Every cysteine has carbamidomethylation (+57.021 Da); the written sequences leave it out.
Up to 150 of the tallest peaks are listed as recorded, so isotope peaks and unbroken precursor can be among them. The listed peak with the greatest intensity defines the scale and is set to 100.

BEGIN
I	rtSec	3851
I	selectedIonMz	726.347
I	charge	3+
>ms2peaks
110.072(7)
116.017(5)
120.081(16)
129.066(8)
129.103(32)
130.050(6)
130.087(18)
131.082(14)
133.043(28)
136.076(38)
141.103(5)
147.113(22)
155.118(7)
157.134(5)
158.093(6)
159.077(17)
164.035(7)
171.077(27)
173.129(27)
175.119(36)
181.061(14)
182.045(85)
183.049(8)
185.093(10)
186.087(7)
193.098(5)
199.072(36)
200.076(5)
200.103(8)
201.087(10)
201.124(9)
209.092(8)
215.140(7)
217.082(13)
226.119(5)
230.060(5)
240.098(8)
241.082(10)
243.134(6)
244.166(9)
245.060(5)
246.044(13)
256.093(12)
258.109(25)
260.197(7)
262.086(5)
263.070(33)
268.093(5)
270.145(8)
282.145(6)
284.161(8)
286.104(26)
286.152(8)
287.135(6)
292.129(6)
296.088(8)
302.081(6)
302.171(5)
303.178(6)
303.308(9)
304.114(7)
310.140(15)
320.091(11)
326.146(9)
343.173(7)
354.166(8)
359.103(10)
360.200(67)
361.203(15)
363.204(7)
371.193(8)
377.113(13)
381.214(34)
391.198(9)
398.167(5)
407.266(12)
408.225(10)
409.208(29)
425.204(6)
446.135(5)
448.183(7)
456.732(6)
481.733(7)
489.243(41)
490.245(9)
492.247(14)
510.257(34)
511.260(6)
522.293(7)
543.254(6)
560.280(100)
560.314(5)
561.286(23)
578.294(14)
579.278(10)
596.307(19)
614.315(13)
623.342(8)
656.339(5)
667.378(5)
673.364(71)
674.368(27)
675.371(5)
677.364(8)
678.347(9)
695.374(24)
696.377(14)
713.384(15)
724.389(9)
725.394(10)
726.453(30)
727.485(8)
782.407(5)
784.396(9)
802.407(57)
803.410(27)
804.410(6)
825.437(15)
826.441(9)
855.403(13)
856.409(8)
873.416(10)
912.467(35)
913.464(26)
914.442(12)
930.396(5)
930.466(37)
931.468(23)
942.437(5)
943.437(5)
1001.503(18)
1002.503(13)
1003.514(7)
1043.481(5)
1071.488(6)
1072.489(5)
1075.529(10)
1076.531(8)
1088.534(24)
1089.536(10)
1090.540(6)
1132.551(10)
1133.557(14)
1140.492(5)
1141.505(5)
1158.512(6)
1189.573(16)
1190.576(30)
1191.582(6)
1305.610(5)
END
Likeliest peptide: QPTVTSVCSESAQELAEGQR, 0.99
Calculated monoisotopic mass: 2176.0066 Da
Bonds covered: 14 of 19
Protein: PDZ and LIM domain protein 5 (Pdlim5, Q8CI51)
Neutral mass: 2176.019 Da
Ions assigned: 560.280 (y5), 673.364 (y6), 360.200 (y3), 802.407 (y7), 489.243 (y4), 930.466 (y8), 199.072 (internal-SE-18), 175.119 (y1), 510.257 (b5-17), 409.208 (b4-17), 133.043 (Imm-C(cam)), 674.368 (y6 M+1), 803.410 (y7 M+1), 173.129 (internal-TV-28), 286.104 (internal-SES-18), 258.109 (internal-QE), 1088.534 (y10), 695.374 (b7-18), 561.286 (y5 M+1), 931.468 (y8 M+1), 596.307 (b6-18), 1001.503 (y9), 159.077 (internal-SA), 310.140 (b3-17), 713.384 (b7), 361.203 (y3 M+1), 131.082 (internal-SA-28), 696.377 (b7-18 M+1), 492.247 (y9-18^2), 217.082 (internal-SE), 855.403 (b8-18), 377.113 (internal-CSE), 614.315 (b6), 1002.503 (y9 M+1), 1089.536 (y10 M+1), 873.416 (b8), 201.087 (internal-AE), 359.103 (internal-CSE-18), 408.225 (b4-18), 201.124 (internal-TV), 490.245 (y4 M+1), 784.396 (y7-18), 240.098 (internal-QE-18), 856.409 (b8-18 M+1), 286.152 (y2-17), 209.092 (b2-17), 371.193 (internal-QEL), 200.103 (internal-AQ), 284.161 (internal-TVT-18), 343.173 (y3-17), 304.114 (internal-SES), 215.140 (internal-EL-28), 1003.514 (y9 M+2), 186.087 (internal-GQ), 448.183 (internal-TSVC), 303.178 (y2), 543.254 (y5-17), 456.732 (y8-18^2), 287.135 (internal-SAQ), 243.134 (internal-EL), 158.093 (y1-17), 804.410 (y7 M+2), 1071.488 (b10-18), 1158.512 (b11-18), 511.260 (b5-17 M+1), 1090.540 (y10 M+2), 675.371 (y6 M+2), 1072.489 (b10-18 M+1), 656.339 (y6-17), 200.076 (internal-SE-18 M+1), 302.171 (internal-TVT), 942.437 (b9-18), 943.437 (b9-18 M+1), 226.119 (b2)

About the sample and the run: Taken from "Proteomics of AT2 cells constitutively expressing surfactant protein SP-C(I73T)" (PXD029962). Derived from Mus musculus. Recorded for this sample: strain: C57BL/6J; material: isolated lung alveolar type 2 cells; genotype: wild type (WT/CreERT). The peptides result from digestion with trypsin. Instrument used: Q Exactive HF. Fragmentation used: HCD.